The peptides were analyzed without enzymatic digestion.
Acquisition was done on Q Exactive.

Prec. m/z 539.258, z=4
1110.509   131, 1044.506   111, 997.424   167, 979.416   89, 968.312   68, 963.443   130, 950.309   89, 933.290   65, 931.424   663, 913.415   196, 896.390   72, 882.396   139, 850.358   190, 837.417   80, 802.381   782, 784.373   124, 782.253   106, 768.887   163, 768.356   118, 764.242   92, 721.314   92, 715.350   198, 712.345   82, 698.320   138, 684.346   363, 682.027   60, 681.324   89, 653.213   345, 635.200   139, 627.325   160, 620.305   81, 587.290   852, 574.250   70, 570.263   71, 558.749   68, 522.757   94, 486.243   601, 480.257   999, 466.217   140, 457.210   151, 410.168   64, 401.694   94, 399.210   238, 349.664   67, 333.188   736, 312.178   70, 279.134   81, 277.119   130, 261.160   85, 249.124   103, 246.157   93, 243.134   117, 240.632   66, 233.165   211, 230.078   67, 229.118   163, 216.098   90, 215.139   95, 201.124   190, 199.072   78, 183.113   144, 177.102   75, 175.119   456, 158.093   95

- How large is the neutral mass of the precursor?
  Using (m/z − 1.00728) × 4, the mass is 2153.003 Da.

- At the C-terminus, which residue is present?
  Arginine, written R.

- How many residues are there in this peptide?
  Length: 18 residues.

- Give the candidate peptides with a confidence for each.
  1) IDNSKEFEFIESQTSSHR (0.99)

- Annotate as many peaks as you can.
  - 158.093: y1-NH3
- 175.119: y1
- 201.124: a2
- 215.139: int IE-CO
- 216.098: int SQ
- 229.118: b2
- 230.078: int DN
- 233.165: int FI-CO
- 243.134: int IE
- 249.124: int EF-CO
- 261.160: int FI
- 277.119: int EF
- 312.178: y2
- 349.664: y6-NH3++
- 399.210: y3
- 401.694: y7++
- 457.210: y8-H2O++
- 466.217: y8++
- 486.243: y4
- 522.757: y9++
- 570.263: y5-NH3
- 587.290: y5
- 698.320: y6-NH3
- 715.350: y6
- 784.373: b13++
- 802.381: y7
- 913.415: y8-H2O
- 931.424: y8
- 963.443: b8
- 1044.506: y9
- 1110.509: b9

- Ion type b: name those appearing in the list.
  b2, b8, b9 and b13.

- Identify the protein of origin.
  C-type lectin domain family 7 member A (Clec7a, Q6QLQ4, Mus musculus), residues 157 to 174.

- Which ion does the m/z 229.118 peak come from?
  The peak at m/z 229.118 is assigned to b2, which represents the first 2 residues (ID), charge 1+.

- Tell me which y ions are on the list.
  y1, y2, y3, y4, y5, y6, y7, y8 and y9.